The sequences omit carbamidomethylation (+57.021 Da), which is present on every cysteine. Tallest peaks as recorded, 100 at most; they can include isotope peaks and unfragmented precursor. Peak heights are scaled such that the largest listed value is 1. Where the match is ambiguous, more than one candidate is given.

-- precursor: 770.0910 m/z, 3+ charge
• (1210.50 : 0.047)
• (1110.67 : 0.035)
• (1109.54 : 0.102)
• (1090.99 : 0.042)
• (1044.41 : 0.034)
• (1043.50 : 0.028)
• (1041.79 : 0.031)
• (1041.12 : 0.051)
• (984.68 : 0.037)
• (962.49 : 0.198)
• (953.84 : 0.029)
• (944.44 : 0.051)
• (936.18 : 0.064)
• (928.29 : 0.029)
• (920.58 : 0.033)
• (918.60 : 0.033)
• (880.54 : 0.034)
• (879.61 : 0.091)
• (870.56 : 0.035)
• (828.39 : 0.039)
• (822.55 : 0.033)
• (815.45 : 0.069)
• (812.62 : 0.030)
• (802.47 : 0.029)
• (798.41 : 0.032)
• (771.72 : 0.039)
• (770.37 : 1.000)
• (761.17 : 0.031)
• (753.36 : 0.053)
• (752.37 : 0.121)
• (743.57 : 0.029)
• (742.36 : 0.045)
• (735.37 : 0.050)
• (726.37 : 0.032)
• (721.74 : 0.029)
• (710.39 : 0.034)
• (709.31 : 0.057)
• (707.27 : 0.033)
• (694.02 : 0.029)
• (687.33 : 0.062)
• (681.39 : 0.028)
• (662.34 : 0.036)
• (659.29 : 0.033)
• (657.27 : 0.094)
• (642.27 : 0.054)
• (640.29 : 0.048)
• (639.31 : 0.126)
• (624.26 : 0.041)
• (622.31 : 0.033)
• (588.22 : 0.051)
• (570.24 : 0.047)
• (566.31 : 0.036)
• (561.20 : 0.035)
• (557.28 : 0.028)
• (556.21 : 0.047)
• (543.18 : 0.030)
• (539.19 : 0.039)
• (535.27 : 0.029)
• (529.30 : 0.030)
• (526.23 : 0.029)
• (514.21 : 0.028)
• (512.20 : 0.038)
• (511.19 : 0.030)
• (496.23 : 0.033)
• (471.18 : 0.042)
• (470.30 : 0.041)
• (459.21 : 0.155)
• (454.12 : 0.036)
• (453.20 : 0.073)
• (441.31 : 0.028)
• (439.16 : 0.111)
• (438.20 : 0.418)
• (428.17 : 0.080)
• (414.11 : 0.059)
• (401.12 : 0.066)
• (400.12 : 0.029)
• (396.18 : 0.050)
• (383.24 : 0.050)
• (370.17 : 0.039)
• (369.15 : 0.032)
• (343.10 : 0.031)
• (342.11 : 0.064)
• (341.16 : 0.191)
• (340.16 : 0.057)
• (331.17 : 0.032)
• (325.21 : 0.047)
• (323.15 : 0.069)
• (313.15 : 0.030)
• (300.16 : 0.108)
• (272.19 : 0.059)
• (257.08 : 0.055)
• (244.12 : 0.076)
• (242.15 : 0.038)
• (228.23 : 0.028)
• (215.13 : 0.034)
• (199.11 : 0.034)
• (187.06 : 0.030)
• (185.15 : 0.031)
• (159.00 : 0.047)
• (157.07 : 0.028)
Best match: KVLEGDSVKLECQISAIPPPK (prob. 99%)
Molecular formula: C102H174N26O32S | Theoretical neutral mass: 2307.2508 Da | Precursor error: +0.2 ppm | Share of listed intensity explained: 24% | From protein: Myotilin (MYOT, Q9UBF9) | Position in protein: 359-379 | Protein's organism: Homo sapiens
Annotation:
- y2, 244.12
- y4, 438.20
- y6, 622.31
- y7, 709.31
- y8, 822.55
- y19++, 1041.12
- y20++, 1090.99
- b2, 228.23
- b4, 470.30
- b6, 642.27
- b8, 828.39
- b10++, 535.27
- b16++, 879.61
- b17++, 936.18
- b4-NH3, 453.20
- b10-H2O++, 526.23
- b16-H2O++, 870.56
- y3 or b3, 341.16
- y4 isotope, 439.16
- y7 isotope, 710.39

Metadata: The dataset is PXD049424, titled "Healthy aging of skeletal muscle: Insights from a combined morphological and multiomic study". Organism: Homo sapiens. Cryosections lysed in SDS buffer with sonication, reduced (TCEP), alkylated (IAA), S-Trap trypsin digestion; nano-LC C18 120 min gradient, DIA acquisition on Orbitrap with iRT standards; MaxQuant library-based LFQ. Conditions of this sample: material: skeletal muscle biopsy; clinical group: healthy (no neuromuscular disorder); extract: whole tissue protein lysate, tryptic digest. Cleaved with trypsin. Fragmentation was carried out by HCD, with Orbitrap Fusion Lumos as the instrument. Fragment m/z values are accurate only to about 0.5.